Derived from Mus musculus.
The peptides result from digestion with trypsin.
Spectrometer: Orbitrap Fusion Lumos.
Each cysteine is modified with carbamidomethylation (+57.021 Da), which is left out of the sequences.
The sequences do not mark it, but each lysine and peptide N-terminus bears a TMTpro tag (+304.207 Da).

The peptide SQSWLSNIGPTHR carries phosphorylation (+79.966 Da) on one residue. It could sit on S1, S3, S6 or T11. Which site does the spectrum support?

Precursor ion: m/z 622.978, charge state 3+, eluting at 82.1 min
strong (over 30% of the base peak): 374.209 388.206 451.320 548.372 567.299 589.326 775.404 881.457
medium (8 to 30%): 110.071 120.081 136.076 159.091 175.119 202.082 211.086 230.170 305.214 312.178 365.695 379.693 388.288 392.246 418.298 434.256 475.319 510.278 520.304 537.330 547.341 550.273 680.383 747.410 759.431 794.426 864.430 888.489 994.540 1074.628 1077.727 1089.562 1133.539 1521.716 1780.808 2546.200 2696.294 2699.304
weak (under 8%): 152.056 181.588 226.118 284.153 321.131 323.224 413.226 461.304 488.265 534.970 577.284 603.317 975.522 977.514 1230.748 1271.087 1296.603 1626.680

The fragment evidence, b1 at 392.246 and b2 at 520.304, agrees with S3 but not with S1. For y8 at 881.457 and y9 at 994.540, S3 gives a match and placement on S6 gives none. The ion evidence from y4 at 510.278, y5 at 567.299 and y8 at 881.457 matches a modified S3 and not a modification on T11. Localized to S3: SQS[Phospho]WLSNIGPTHR.

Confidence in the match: 0.99
Assignments: 567.30 [y5] | 881.46 [y8] | 775.40 [b4-98] | 589.33 [b3-98] | 510.28 [y4] | 794.43 [y7] | 520.30 [b2] | 175.12 [y1] | 680.38 [y6] | 305.21 [whole tag] | 159.09 [W immonium] | 864.43 [y8-17] | 550.27 [y5-17] | 994.54 [y9] | 392.25 [b1] | 888.49 [b5-98] | 110.07 [H immonium] | 202.08 [int(SN)] | 1089.56 [b7-98] | 312.18 [y2] | 975.52 [b6-98] | 977.51 [y9-17] | 413.23 [y3] | 284.15 [y5(2+)]